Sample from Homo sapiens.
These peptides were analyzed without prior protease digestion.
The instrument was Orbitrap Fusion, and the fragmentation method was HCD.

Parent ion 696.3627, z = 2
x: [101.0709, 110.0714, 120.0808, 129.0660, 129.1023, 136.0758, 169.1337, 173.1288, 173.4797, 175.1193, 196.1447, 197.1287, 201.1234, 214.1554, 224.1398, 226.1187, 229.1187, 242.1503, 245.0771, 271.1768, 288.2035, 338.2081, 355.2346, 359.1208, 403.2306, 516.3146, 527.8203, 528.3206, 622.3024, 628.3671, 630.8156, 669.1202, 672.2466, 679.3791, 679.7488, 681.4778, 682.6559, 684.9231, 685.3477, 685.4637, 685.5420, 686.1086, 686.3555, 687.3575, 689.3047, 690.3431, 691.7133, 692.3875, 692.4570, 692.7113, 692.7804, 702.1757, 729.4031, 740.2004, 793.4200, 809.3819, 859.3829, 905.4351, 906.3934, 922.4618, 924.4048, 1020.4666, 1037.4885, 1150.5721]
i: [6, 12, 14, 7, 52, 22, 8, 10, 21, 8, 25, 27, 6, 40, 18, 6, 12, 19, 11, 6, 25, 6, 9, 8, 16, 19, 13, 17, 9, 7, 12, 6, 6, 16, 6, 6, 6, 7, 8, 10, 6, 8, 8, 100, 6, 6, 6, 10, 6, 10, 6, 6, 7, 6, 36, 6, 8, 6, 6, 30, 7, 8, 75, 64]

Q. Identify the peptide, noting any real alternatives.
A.
* QLIDENYLDRL (0.99)

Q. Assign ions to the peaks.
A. a1 = 101.0709; immonium Y = 136.0758; int ID-CO = 201.1234; a2 = 214.1554; b2-H2O = 224.1398; int ID = 229.1187; b2 = 242.1503; int DE = 245.0771; y2-NH3 = 271.1768; y2 = 288.2035; b3-NH3 = 338.2081; b3 = 355.2346; int DEN = 359.1208; y3 = 403.2306; y4 = 516.3146; b10-NH3++ = 622.3024; b10++ = 630.8156; y5 = 679.3791; prec-H2O++ = 687.3575; y6 = 793.4200; b7-NH3 = 859.3829; y7-NH3 = 905.4351; y7 = 922.4618; y8-NH3 = 1020.4666; y8 = 1037.4885; y9 = 1150.5721

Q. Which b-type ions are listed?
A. b2, b3 and b10.